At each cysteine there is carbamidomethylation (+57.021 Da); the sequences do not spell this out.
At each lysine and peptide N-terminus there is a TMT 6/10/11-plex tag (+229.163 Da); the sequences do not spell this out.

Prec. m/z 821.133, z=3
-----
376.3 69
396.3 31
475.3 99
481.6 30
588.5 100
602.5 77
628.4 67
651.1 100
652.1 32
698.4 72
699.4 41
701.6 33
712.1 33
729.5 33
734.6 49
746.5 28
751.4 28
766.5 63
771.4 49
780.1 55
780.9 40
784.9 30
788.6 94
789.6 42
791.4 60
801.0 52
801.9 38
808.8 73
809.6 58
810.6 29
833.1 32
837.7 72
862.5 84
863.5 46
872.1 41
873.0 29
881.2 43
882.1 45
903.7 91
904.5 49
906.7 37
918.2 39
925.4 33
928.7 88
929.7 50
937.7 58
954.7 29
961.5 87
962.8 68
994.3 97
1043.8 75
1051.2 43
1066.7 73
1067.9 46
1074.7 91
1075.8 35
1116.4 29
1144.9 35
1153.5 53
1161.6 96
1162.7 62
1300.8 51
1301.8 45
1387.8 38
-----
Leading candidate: ASAFQGAVISPHYDSLLVK
ID confidence: 99%
Modifications: only the fixed ones; Molecular formula: C108[13C]8H183N25[15N]2O31; Cleavages seen: 12 of 18; Specificity: one end was not made by the enzyme
Peak identities:
y1: 376.3
y2: 475.3
y3: 588.5
y4: 701.6
y5: 788.6
y6: 903.7
y7: 1066.7
y9: 1300.8
y9++: 651.1
y10: 1387.8
y11++: 751.4
y12++: 801.0
y15++: 928.7
b7: 862.5
b8: 961.5
b8++: 481.6
b9: 1074.7
b12++: 698.4
b13++: 780.1
b14++: 837.7
b15++: 881.2
b16++: 937.7
b17++: 994.3
b18++: 1043.8
y5 13C: 789.6
b7 13C: 863.5
y6 13C: 904.5
y7 13C: 1067.9
b9 13C: 1075.8
y9 13C: 1301.8

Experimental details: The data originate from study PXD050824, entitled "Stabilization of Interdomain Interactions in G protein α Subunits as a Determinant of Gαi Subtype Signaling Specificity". Organism: Homo sapiens. Proximity-labeling proteomics compared the interaction partners of the closely related G protein subunits Gαi1 and Gαi2 to explain why Gαi1 engages targets such as PDZ-RhoGEF more strongly. Labeled proteins were digested on bead, multiplexed with TMT 11-plex and fractionated, so each run mixes all conditions. Peptides were produced with trypsin as the protease. Note that the data were acquired on Orbitrap Fusion with CID fragmentation. Fragment m/z values are accurate only to about 0.5.